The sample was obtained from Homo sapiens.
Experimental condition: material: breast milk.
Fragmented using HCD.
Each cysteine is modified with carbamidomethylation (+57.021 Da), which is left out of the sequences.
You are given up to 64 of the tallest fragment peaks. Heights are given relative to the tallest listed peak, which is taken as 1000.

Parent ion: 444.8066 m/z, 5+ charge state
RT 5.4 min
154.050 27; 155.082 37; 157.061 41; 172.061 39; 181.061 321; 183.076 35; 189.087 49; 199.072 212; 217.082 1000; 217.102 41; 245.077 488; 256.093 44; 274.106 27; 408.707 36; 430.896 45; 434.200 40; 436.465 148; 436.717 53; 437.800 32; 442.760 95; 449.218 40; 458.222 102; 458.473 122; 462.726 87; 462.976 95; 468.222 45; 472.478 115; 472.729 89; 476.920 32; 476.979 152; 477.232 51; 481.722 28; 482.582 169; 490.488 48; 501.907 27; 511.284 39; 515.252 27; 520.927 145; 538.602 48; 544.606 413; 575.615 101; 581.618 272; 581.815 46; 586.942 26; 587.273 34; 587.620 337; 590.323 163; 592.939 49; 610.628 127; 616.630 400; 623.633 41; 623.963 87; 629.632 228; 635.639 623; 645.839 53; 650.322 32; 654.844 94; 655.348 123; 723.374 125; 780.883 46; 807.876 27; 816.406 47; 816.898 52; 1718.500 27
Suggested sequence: DEAGSEADHEGTHSTKRGHAK
Certainty: 99%
Not ruled out: n/a
Theoretical neutral mass: 2218.9951 Da
Error: +0.7 ppm
Matched intensity: 57%
Bonds covered: 11 of 20
Protein's organism: Homo sapiens
Ion assignments: 189.087 = int(ST), 217.082 = a2, 245.077 = b2, 256.093 = int(GSE-H2O), 274.106 = int(GSE), 442.760 = y8++, 482.582 = y13+++, 511.284 = y9++, 520.927 = y14+++, 544.606 = y15+++, 587.620 = y16+++, 590.323 = y11++, 616.630 = y17+++, 635.639 = y18+++, 645.839 = y12-H2O++, 654.844 = y12++, 655.348 = y12++ isotope, 723.374 = y13++, 780.883 = y14++, 816.406 = y15++